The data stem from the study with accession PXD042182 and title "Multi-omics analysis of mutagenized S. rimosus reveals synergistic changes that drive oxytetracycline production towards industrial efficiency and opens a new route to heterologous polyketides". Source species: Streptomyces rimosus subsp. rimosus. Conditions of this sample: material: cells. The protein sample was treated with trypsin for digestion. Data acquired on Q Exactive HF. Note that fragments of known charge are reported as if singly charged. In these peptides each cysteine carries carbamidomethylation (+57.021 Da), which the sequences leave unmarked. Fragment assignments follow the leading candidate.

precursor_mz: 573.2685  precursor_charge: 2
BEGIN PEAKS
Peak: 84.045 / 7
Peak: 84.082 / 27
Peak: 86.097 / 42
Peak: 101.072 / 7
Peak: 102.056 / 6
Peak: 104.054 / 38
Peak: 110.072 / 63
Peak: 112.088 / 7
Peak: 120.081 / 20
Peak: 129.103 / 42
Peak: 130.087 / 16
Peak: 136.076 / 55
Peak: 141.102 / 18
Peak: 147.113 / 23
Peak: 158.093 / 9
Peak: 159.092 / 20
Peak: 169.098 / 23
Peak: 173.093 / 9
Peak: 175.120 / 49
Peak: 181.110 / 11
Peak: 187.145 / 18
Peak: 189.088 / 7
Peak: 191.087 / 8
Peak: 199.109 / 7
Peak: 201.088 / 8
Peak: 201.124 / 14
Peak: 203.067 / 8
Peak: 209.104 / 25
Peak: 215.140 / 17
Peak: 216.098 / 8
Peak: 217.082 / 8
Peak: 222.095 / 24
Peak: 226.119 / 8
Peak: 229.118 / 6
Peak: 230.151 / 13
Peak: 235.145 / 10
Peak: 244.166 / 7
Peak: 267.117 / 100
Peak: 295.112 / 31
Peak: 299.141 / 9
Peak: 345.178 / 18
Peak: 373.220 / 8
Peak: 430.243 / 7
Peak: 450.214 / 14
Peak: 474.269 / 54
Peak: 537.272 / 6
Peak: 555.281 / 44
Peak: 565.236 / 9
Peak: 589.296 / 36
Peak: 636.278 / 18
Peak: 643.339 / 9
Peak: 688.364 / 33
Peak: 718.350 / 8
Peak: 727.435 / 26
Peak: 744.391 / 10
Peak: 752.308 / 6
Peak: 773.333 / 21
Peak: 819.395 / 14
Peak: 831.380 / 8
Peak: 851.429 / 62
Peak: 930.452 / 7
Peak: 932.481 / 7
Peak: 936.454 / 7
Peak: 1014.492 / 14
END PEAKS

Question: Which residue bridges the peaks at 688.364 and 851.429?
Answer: The peaks are 163.065 apart, matching tyrosine (Y) with residue mass 163.063.

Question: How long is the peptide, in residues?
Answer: Length: 9 residues.

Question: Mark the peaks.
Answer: imm(M) at 104.054, imm(R-NH3) at 112.088, imm(Y) at 136.076, y1-NH3 at 158.093, y1 at 175.120, a2 at 267.117, b2 at 295.112, y3 at 373.220, y4 at 474.269, y5 at 589.296, y6 at 688.364, y7 at 851.429, y8 at 1014.492

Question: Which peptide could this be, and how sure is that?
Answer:
1) MYYVDTPTR, probability 99%